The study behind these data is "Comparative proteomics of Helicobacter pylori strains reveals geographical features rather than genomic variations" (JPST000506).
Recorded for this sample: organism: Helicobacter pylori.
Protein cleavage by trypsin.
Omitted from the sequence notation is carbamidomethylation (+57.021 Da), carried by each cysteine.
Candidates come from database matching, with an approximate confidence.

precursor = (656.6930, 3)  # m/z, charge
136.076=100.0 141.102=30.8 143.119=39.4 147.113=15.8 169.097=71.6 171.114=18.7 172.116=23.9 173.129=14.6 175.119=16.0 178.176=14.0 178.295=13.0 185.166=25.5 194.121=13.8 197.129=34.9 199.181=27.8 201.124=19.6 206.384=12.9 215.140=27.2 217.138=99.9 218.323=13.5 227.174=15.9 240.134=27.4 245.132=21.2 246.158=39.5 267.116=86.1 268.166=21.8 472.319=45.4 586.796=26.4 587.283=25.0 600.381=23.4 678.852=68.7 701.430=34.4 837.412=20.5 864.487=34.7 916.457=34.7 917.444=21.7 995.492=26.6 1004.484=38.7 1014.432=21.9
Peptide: MILVLDFGSQYTQLIAR
Confidence: 0.90
Alternative assignments: nothing close
PTMs: none; Molecular formula: C90H146N22O25S; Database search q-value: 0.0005; Taxon: Helicobacter pylori; Precursor neutral mass: 1967.057 Da; Order taken from the database: M1-I2, L3-Q10
Matched peaks:
136.076=100.0[Imm-Y] 141.102=30.8[?] 143.119=39.4[?] 147.113=15.8[?] 169.097=71.6[?] 171.114=18.7[?] 172.116=23.9[?] 173.129=14.6[?] 175.119=16.0[y1] 178.176=14.0[?] 178.295=13.0[?] 185.166=25.5[?] 194.121=13.8[?] 197.129=34.9[?] 199.181=27.8[?] 201.124=19.6[?] 206.384=12.9[?] 215.140=27.2[?] 217.138=99.9[a2] 218.323=13.5[?] 227.174=15.9[?] 240.134=27.4[?] 245.132=21.2[b2] 246.158=39.5[y2] 267.116=86.1[?] 268.166=21.8[?] 472.319=45.4[y4] 586.796=26.4[?] 587.283=25.0[?] 600.381=23.4[y5] 678.852=68.7[?] 701.430=34.4[y6] 837.412=20.5[?] 864.487=34.7[y7] 916.457=34.7[?] 917.444=21.7[?] 995.492=26.6[?] 1004.484=38.7[?] 1014.432=21.9[?]